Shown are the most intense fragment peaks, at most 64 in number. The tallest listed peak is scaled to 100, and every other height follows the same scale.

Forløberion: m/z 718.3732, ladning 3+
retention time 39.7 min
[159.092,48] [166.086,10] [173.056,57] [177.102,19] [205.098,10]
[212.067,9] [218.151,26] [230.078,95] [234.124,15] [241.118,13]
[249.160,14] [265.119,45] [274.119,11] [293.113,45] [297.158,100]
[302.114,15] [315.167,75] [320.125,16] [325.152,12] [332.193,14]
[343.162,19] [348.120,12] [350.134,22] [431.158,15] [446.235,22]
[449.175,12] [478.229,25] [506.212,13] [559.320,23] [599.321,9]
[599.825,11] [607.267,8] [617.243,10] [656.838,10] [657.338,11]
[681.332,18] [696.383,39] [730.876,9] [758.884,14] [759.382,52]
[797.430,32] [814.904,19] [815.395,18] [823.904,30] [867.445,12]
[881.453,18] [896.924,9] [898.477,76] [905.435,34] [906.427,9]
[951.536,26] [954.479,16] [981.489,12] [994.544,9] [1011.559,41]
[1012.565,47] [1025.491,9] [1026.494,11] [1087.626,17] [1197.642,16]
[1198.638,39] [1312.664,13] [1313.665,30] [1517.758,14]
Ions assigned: y5+ 681.332; y7+ 867.445; y8+ 954.479; b9+ 951.536
Possible identities:
1) LGIDRPAIDFTSSVC[Carbamidomethyl]NFLK [uncertain]

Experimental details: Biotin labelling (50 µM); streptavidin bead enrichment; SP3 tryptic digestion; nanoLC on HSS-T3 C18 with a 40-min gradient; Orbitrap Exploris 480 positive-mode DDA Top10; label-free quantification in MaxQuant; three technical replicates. Experimental condition: organism: Plasmodium falciparum; strain: NF54; extract: streptavidin pull-down of biotinylated proteins; method: nanoLC-MS/MS Orbitrap Exploris 480 DDA positive mode. Enzymatic digestion was performed using trypsin. Peptide fragmentation: HCD.